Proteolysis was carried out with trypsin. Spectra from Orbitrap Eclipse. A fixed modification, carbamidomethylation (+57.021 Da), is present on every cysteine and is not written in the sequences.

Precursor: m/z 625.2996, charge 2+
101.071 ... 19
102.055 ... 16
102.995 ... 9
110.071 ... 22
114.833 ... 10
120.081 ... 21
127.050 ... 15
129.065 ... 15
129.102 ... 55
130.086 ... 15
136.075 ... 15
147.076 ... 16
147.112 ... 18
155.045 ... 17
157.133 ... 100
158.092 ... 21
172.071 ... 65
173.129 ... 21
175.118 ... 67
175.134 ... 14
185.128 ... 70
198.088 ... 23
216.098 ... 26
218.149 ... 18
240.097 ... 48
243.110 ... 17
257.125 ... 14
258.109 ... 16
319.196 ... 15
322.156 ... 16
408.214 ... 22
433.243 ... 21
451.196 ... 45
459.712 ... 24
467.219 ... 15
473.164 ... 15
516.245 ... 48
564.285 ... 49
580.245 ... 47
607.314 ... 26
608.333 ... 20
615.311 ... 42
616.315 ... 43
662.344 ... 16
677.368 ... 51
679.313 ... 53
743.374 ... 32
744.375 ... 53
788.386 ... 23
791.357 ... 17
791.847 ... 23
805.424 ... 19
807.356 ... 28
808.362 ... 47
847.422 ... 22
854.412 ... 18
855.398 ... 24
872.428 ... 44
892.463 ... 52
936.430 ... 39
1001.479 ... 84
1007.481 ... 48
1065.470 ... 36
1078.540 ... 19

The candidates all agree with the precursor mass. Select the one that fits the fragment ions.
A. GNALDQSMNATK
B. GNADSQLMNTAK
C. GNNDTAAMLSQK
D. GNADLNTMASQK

B, peptide GNADSQLMNTAK.

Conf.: probable, 90%
Assignments:
m/z 101.07: imm Q
m/z 129.10: y1-H2O
m/z 130.09: y1-NH3
m/z 147.11: y1
m/z 155.05: b2-NH3
m/z 172.07: b2
m/z 218.15: y2
m/z 243.11: b3
m/z 319.20: y3
m/z 433.24: y4
m/z 564.29: y5
m/z 677.37: y6
m/z 788.39: y7-NH3
m/z 805.42: y7
m/z 892.46: y8
m/z 1007.48: y9
m/z 1078.54: y10